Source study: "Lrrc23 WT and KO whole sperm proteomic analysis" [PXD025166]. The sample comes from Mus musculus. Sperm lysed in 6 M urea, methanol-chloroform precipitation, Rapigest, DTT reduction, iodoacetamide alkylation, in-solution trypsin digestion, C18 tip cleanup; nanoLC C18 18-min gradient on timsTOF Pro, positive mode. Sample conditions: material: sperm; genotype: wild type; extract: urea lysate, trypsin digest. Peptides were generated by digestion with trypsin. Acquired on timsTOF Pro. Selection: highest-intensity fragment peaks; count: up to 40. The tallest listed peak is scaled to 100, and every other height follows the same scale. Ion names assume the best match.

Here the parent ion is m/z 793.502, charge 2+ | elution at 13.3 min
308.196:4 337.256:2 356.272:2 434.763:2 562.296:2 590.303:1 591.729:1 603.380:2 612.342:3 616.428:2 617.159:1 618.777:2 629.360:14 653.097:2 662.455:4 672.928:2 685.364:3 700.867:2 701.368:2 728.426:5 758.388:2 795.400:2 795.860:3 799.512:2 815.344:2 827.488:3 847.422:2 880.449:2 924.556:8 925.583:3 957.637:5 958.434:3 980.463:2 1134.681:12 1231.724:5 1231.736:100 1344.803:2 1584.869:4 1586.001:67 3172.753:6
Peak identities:
  308.196 LPP internal
  337.256 b3-H2O
  603.380 PPIPVV internal
  612.342 y6-NH3
  629.360 y6
  662.455 b6
  672.928 y13 2+
  728.426 y7
  827.488 y8
  924.556 y9
  957.637 b9
  1134.681 y11
  1231.736 y12
  1344.803 y13
  1586.001 parent
Peptide matches:
1. LKLPPIPVVPVSAQK | 99%
Modified residues: none
Monoisotopic mass: 1584.9967 Da
Intensity explained: 80%
Cleavages seen: 7 of 14
Protein match: Mitochondrial import receptor subunit TOM34 (Tomm34, Q9CYG7)
Location: 142-156
Protein's organism: Mus musculus
Measured neutral mass: 1584.989 Da